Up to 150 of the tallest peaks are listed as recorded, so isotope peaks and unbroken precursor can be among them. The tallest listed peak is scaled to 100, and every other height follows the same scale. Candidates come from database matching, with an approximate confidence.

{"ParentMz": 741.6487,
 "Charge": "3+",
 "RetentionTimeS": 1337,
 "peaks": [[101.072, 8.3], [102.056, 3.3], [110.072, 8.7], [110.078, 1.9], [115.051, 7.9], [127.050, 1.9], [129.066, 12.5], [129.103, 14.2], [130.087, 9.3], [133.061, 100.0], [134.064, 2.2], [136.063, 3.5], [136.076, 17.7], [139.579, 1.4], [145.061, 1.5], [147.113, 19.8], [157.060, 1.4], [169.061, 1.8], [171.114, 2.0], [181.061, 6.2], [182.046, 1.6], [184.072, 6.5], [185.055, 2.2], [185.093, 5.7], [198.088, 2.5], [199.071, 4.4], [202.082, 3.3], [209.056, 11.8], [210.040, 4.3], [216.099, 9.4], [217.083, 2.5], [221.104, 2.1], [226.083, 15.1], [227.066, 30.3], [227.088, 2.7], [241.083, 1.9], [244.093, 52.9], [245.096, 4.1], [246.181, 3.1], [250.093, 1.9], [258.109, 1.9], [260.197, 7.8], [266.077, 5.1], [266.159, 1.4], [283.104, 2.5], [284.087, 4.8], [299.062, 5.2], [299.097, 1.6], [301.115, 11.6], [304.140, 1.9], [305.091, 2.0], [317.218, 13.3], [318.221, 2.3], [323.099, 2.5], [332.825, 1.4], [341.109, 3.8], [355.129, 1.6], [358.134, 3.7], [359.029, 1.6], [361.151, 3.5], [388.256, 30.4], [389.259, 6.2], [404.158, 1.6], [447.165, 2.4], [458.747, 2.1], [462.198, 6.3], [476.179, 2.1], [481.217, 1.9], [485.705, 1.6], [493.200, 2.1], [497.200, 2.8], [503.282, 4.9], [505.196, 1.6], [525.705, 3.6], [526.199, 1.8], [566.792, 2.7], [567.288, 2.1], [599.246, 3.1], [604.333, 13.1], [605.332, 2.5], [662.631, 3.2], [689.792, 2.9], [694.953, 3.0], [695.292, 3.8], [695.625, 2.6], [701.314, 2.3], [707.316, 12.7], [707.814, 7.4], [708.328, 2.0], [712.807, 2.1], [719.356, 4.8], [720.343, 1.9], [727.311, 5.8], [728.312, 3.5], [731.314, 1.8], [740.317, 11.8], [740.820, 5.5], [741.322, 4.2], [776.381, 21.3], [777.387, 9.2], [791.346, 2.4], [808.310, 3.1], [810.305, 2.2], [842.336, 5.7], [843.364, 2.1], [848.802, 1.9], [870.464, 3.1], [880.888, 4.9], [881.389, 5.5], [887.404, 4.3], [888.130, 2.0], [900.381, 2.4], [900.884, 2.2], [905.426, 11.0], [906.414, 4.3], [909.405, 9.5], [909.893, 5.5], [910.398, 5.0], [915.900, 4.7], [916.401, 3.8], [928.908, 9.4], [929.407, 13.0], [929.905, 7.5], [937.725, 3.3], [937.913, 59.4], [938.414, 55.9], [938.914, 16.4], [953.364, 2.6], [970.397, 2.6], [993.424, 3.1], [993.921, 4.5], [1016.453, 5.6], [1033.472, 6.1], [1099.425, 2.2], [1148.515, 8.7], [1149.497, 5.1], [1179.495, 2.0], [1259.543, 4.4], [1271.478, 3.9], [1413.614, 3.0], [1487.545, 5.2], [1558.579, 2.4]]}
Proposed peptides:
1) DQGGYTM[+57.0215]HQDQEGDTDAGLK 65%
Peak annotations: 244.093 [b(2)]; 388.256 [y(4)]; 227.066 [b(2)-17]; 776.381 [y(8)]; 147.113 [y(1)]; 136.076 [Y immonium]; 226.083 [b(2)-18]; 129.103 [y(1)-18]; 317.218 [y(3)]; 604.333 [y(6)]; 707.316 [y(13)(2+)]; 129.066 [internal AG]; 301.115 [b(3)]; 905.426 [y(9)]; 216.099 [a(2)]; 130.087 [y(1)-17]; 777.387 [y(8) isotope]; 1148.515 [y(11)]; 110.072 [H immonium]; 101.072 [Q immonium]; 115.051 [internal GG]; 260.197 [y(2)]; 707.814 [y(13)(2+) isotope]; 389.259 [y(4) isotope]; 1033.472 [y(10)]; 1016.453 [y(10)-17]; 1487.545 [b(13)-17]; 503.282 [y(5)]; 284.087 [b(3)-17]; 719.356 [y(7)]; 199.071 [internal DT-18]; 1259.543 [y(12)-17]; 887.404 [y(9)-18]; 245.096 [b(2) isotope]; 341.109 [b(4)-17]; 358.134 [b(4)]; 102.056 [E immonium]; 1413.614 [y(13)]; 227.088 [b(2)-18 isotope]; 217.083 [internal DT]; 605.332 [y(6) isotope]; 283.104 [b(3)-18]; 318.221 [y(3) isotope]; 810.305 [b(7)]; 843.364 [y(15)-17(2+)]; 171.114 [internal GL]; 258.109 [internal QE]

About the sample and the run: The sample is from Homo sapiens. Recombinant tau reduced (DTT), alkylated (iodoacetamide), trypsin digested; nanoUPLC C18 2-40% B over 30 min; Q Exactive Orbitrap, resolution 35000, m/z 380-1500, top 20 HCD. Experimental condition: material: recombinant tau 0N4R protein; genotype: wild type tau; treatment: PKA then GSK-3beta phosphorylation. The enzyme used for digestion was trypsin. Instrument of acquisition: Q Exactive.